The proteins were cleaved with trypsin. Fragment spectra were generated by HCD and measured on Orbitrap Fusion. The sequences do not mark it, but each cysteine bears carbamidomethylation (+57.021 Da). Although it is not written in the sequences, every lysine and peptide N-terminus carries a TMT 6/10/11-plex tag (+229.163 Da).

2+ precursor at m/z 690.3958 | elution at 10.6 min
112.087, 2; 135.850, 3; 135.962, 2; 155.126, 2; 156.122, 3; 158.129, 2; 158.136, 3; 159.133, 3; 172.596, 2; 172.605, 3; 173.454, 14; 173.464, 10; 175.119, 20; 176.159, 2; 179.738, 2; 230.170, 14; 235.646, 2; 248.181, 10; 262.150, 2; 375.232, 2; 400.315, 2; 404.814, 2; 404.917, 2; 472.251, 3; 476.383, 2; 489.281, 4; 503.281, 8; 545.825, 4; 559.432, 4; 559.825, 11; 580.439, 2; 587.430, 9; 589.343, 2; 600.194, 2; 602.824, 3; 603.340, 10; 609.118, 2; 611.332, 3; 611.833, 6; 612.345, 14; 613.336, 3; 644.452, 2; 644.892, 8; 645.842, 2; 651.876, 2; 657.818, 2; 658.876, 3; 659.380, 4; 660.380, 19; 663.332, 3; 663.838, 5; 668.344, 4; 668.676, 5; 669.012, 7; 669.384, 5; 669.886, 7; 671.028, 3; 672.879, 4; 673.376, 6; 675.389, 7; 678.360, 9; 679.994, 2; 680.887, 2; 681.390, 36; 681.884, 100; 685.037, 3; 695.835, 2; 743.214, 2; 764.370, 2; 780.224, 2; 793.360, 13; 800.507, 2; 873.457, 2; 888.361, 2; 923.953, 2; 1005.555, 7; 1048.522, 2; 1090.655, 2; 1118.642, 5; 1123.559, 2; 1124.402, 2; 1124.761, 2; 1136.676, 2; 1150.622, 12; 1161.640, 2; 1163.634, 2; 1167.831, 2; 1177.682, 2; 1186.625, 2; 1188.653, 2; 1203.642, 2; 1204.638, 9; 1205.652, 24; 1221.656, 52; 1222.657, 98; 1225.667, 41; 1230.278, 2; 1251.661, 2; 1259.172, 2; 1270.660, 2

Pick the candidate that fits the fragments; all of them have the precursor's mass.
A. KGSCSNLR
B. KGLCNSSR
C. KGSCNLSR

Candidate C: KGSCNLSR. Matched b and y fragment ions: 7 for A, 9 for B and 13 for C.

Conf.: near certain, 98%
Matched peaks: 112.09 imm. R-17, 175.12 y1, 230.17 intact tag, 262.15 y2, 375.23 y3, 472.25 y4-17, 489.28 y4, 503.28 b5(2+), 559.43 a1, 559.83 b6(2+), 587.43 b1, 603.34 b7(2+), 644.45 b2, 681.39 precursor-18(2+), 681.88 precursor-17(2+), 793.36 y7, 1005.56 b5, 1118.64 b6, 1177.68 a7, 1188.65 b7-17, 1205.65 b7